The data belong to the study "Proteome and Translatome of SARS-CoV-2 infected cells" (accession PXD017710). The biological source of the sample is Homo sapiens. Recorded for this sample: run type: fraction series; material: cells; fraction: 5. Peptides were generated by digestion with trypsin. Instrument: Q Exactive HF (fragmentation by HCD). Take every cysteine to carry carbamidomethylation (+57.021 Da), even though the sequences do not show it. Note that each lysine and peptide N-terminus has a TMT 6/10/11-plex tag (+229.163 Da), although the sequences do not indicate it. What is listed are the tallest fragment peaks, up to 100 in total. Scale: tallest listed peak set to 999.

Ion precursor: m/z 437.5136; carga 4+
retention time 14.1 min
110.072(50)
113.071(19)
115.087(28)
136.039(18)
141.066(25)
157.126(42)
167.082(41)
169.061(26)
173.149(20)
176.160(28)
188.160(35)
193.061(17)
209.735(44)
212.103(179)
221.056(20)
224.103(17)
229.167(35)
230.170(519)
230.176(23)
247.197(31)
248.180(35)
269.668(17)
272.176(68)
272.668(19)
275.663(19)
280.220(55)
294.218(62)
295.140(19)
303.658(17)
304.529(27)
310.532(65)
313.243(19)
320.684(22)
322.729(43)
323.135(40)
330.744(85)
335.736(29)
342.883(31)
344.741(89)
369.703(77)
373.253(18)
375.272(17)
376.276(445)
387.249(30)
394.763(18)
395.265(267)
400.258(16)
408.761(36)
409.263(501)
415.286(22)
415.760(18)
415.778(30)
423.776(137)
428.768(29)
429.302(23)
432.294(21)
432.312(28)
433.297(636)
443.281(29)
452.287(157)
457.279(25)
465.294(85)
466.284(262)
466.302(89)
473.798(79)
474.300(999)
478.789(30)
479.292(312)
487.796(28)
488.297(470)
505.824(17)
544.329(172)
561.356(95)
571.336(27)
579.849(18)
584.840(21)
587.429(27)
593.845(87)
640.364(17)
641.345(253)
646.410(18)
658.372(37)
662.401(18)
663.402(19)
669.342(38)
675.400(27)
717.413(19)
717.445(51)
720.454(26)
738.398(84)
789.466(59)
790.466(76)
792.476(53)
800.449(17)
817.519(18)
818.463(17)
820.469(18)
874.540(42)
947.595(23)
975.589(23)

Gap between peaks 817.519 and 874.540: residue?
Taking the difference yields 57.021, in agreement with glycine (G), residue mass 57.021.

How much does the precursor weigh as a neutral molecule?
Neutral mass: 1746.025 Da; formula: (m/z − 1.00728) × 4.

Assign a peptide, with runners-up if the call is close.
KTEGTPNQGK
Reliability: almost certain
Runners-up: none in contention

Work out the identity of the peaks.
  230.170 intact tag
  272.668 y3-NH3++
  294.218 b1++
  335.736 b2-H2O++
  344.741 b2++
  376.276 y1
  400.258 b3-H2O++
  409.263 b3++
  415.286 y2-H2O
  428.768 b4-H2O++
  433.297 y2
  479.292 b5-H2O++
  488.297 b5++
  544.329 y3-NH3
  561.356 y3
  584.840 b7-H2O++
  587.429 b1
  593.845 b7++
  658.372 y4-NH3
  675.400 y4
  817.519 b3
  874.540 b4
  947.595 a5
  975.589 b5

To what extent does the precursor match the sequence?
+0.5 ppm, based on a calculated m/z of 437.5134.

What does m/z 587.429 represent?
The identity of the m/z 587.429 peak is b1: the first residue (K), charge 1+.

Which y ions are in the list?
y1, y2, y3 and y4.

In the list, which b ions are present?
b1, b2, b3, b4, b5 and b7.